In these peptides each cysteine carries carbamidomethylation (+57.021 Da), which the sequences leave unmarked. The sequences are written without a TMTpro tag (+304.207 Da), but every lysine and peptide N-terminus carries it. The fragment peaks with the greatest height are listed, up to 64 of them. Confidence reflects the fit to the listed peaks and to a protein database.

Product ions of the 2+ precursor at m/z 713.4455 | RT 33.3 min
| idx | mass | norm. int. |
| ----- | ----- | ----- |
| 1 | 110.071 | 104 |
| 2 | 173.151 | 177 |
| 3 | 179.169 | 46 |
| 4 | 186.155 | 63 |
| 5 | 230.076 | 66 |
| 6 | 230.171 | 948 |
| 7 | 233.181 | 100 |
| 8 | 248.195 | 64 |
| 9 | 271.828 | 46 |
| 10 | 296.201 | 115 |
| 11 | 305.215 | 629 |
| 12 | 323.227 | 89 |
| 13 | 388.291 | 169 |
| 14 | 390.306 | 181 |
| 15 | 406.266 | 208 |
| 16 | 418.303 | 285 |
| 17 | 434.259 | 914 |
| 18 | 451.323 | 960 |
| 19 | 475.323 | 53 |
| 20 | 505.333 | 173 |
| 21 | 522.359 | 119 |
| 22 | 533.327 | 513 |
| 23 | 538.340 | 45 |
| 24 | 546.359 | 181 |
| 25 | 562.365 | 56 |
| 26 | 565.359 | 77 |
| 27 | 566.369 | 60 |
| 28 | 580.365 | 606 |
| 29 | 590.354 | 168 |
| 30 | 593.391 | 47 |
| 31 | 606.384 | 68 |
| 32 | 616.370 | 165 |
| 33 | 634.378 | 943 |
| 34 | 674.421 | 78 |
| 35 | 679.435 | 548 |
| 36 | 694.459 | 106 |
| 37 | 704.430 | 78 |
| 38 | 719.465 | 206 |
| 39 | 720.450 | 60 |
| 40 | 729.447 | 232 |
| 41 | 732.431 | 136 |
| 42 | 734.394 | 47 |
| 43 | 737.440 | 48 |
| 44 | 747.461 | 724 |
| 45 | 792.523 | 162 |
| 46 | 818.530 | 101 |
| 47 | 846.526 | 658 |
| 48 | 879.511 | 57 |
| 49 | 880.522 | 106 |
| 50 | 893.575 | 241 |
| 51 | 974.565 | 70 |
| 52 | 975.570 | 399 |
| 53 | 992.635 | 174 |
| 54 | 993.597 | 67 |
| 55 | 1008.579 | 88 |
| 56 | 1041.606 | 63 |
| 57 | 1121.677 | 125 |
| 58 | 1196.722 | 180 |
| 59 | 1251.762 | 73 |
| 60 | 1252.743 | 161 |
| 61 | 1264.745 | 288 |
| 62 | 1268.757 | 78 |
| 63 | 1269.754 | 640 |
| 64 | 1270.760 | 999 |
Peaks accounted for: 451.32 is y1, 580.37 is y2, 679.44 is y3, 792.52 is y4, 893.58 is y5, 992.64 is y6, 434.26 is b1, 533.33 is b2, 634.38 is b3, 747.46 is b4, 846.53 is b5, 975.57 is b6, 616.37 is b3-H2O, 729.45 is b4-H2O, 406.27 is a1, 505.33 is a2, 606.38 is a3, 719.47 is a4, 818.53 is a5, 305.22 is whole tag
Candidate peptides:
1. EVTIVEK: confident
Mods: only the fixed ones; Elemental formula: C52[13C]14H114N10[15N]4O19; Bonds covered: 6 of 6; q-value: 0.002

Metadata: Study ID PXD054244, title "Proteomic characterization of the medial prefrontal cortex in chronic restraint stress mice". Sample origin: Mus musculus. Proteolysis: trypsin. Acquisition was done on Orbitrap Fusion Lumos.